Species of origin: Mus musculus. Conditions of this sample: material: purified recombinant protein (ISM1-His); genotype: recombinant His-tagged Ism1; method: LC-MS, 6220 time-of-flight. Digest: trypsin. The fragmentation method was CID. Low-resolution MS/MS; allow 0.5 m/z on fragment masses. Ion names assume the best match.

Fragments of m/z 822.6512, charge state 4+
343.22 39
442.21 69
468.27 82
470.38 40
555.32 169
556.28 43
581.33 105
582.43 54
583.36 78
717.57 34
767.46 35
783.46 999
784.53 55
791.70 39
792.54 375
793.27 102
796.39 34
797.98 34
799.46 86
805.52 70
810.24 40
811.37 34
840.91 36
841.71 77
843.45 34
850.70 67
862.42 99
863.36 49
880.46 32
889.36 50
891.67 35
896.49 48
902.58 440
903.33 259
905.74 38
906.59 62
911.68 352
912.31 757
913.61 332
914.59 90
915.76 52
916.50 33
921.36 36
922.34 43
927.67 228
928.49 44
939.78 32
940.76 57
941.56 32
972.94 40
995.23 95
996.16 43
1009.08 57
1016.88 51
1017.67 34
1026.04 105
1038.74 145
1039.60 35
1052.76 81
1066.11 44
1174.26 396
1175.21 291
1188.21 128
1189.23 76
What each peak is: -
Top hit: none found